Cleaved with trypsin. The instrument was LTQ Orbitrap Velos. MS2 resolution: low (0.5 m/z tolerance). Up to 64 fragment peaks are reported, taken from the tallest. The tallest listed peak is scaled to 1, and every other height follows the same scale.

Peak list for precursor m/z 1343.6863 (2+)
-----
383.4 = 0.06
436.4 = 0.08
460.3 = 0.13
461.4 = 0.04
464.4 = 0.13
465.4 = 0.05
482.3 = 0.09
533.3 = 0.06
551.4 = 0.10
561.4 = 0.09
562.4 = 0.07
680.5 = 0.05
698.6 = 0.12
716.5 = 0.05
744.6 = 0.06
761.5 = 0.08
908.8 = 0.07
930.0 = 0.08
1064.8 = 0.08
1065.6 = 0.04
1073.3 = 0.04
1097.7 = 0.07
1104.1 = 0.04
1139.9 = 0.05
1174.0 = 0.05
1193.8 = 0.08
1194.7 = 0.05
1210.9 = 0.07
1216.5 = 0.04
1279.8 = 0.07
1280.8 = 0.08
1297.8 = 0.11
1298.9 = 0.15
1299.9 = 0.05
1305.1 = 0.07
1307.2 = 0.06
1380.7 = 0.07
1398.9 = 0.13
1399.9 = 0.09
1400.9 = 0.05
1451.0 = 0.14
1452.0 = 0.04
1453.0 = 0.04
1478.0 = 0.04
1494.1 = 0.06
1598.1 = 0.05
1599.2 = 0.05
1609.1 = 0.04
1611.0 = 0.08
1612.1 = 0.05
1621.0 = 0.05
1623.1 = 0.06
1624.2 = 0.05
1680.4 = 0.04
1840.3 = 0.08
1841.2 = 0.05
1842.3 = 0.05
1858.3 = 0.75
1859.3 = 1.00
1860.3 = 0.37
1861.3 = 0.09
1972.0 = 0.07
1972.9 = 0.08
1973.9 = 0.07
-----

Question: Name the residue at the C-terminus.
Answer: Lysine [K].

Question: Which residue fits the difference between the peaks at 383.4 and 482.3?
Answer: Between the peaks lies a gap of 98.9, matching valine (V), for which the residue mass is 99.1.

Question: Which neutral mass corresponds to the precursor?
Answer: The calculation (m/z − 1.00728) × 2 returns 2685.358 Da.

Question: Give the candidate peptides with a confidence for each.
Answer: [Gln->pyro-Glu]-QGLTVSFIPYFKEEGVFTVTPDTK [99%]

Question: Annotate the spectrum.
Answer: 383.4 b4; 460.3 y4; 461.4 y4+i; 464.4 b5-18; 482.3 b5; 551.4 b6-18; 561.4 y5; 698.6 b7-18; 716.5 b7; 744.6 y7-17; 761.5 y7; 930.0 y16^2; 1064.8 y10; 1065.6 y10+i; 1193.8 y11; 1194.7 y11+i; 1451.0 y13; 1452.0 y13+i; 1494.1 b13; 1623.1 b14; 1624.2 b14+i; 1858.3 y16; 1859.3 y16+i

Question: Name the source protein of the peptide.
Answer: CUB domain-containing protein 1 (CDCP1, Q9H5V8), residues 531 to 554.

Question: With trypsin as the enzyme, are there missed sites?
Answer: Cleavage was missed after K12, for a total of 1.

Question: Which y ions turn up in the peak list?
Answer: y4, y5, y7, y10, y11, y13 and y16.

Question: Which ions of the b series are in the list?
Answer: b4, b5, b7, b13 and b14.